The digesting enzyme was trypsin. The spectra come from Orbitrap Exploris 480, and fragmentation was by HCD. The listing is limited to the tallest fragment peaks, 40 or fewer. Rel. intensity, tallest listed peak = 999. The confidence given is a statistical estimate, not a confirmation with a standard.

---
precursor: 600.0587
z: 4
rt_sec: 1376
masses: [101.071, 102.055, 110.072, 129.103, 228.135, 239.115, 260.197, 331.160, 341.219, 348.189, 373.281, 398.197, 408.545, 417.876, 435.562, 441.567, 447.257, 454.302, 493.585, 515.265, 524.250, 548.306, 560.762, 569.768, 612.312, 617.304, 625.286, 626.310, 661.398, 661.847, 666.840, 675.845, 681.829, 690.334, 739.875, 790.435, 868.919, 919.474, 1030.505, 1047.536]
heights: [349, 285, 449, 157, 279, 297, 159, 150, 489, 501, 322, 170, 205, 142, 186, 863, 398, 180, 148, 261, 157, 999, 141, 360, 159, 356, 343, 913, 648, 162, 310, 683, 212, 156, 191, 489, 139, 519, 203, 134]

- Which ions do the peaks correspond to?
  y3 +NSK	348.189
y4 +V	447.257
y5 +T	548.306
y6 +L	661.398
y7 +E	790.435
y8 +E	919.474
y9 +Q	1047.536
b2 +HT	239.115
b5 +LGD	524.250
b6++ +H	331.160
b10++	569.768
b11++ +L	626.310
b11+++	417.876
b12++ +V	675.845
b13++ +Q	739.875
b13+++	493.585
b15++ +EE	868.919
b16+++ +L	617.304
y1-H2O	129.103
y9-NH3	1030.505
y9-H2O++	515.265
b10-H2O++	560.762
b12-H2O++	666.840
internal VQ	228.135
internal LVQ	341.219
imm(Q)	101.071
imm(E)	102.055
imm(H)	110.072

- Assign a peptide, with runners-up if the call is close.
  HTLGDHYKADLVQEELTVNSK, 0.99

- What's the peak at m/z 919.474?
  Assignment for m/z 919.474: y8, i.e. the last 8 residues (EELTVNSK), charge 1+.

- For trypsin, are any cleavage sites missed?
  Total missed: 1 (after K8).